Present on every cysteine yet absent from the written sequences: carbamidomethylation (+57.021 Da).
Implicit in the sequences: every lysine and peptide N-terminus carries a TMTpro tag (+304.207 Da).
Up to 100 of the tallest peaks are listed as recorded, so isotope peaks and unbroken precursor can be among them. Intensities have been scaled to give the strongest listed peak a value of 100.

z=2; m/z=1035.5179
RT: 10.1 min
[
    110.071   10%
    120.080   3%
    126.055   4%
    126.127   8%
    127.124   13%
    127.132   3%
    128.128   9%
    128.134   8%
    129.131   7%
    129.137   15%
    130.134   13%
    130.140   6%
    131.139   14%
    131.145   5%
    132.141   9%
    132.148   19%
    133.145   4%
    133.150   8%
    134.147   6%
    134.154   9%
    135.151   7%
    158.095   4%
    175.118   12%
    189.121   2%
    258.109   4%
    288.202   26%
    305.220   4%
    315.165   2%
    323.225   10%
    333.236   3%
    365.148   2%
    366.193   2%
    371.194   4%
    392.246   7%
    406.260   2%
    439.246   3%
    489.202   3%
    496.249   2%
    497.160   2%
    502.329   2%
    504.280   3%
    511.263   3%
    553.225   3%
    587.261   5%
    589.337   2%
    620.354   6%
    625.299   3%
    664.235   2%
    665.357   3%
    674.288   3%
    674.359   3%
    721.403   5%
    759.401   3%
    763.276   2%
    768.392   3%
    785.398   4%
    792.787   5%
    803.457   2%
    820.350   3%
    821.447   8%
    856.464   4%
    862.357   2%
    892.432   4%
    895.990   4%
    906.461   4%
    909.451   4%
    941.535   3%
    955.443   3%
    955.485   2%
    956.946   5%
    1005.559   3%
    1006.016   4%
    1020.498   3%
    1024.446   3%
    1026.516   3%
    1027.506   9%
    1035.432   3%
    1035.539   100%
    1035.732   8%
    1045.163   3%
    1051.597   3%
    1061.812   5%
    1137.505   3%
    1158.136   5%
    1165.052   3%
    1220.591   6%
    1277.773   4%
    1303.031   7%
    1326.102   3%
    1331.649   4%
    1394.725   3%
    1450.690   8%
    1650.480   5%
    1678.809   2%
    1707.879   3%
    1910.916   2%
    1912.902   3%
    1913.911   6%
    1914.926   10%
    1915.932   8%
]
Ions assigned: 132.15 is reporter ion, 129.14 is reporter ion, 131.14 is reporter ion, 130.13 is reporter ion, 127.12 is reporter ion, 175.12 is y1, 134.15 is reporter ion, 128.13 is reporter ion, 132.14 is reporter ion, 128.13 is reporter ion, 133.15 is reporter ion, 1450.69 is y12, 126.13 is reporter ion, 135.15 is reporter ion, 129.13 is reporter ion, 392.25 is b1, 1220.59 is y10, 134.15 is reporter ion, 130.14 is reporter ion, 620.35 is b3, 131.15 is reporter ion, 721.40 is b4, 133.15 is reporter ion, 1331.65 is y11-H2O, 158.10 is y1-NH3, 892.43 is y7, 1026.52 is precursor-H2O++, 127.13 is reporter ion, 1020.50 is y8, 1678.81 is y14
Plausible peptides:
- SLDTESLQEMISEQR (99%)
Matched intensity: 37%
Cleavages seen: 7 of 14
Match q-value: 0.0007
Species: Homo sapiens
Order not fixed by the main ion series: L2-D3, S6-L7, E9-Q14

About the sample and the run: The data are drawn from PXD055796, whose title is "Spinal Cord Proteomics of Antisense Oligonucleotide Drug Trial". The sample was taken from Homo sapiens. Sample details: run type: fraction series; material: spinal cord tissue; extract: high-pH reversed-phase peptide fraction; fraction: 56. The digestion used trypsin. Tandem mass spectra were obtained on Orbitrap Astral by means of HCD fragmentation.